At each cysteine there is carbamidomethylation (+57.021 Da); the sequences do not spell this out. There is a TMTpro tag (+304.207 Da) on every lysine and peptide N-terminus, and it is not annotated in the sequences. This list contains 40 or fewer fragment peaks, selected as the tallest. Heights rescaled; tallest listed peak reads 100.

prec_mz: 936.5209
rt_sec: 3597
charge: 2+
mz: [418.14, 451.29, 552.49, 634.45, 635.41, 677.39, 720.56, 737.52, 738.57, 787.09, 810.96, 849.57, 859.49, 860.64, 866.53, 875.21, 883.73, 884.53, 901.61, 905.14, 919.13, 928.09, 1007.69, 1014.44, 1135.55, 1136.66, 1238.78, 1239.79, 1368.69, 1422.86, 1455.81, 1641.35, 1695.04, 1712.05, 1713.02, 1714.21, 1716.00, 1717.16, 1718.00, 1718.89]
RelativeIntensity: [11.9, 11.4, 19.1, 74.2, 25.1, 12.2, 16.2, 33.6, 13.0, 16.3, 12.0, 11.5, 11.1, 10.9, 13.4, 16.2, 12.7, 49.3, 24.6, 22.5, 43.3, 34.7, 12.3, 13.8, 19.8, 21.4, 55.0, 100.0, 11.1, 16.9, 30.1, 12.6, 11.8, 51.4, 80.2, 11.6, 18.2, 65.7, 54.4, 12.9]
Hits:
- LSEPQFEGQTK (confidence 0.99)
Elemental formula: C71[13C]14H136N16[15N]4O26
Calculated mass: 1871.0286 Da
Source protein: DNA gyrase subunit B (gyrB, A0A5P2ASU7)
Protein positions: 364-374
Species: Streptomyces venezuelae
Marked peaks:
y_1 451.29
y_2 552.49
b_3 634.45
b_3 iso1 635.41
y_4-NH3 720.56
y_4 737.52
y_4 iso1 738.57
y_5-NH3 849.57
b_5 859.49
y_5 866.53
b_7 1135.55
y_8 1238.78

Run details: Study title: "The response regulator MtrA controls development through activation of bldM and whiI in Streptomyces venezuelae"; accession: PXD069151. Material from Streptomyces venezuelae was analysed. Mycelium from 5-day agar colonies lysed (SDS, French press, boiling), methanol/chloroform precipitated, trypsin digested, TMT16plex (12 channels) labelled, pooled, high-pH reversed-phase fractionated, analysed on Orbitrap Eclipse with RTS. Sample details: strain: NRRL B-65442; material: mycelium from agar colonies; time: 5 days; mixed channels: wild type and mtrA deletion, each on MYM agar and R2YE agar; genome: NZ_CP018074.1. Proteins were cut into peptides with trypsin. MS2 spectra: CID, acquired on Orbitrap Eclipse. Fragment tolerance: 0.5 m/z.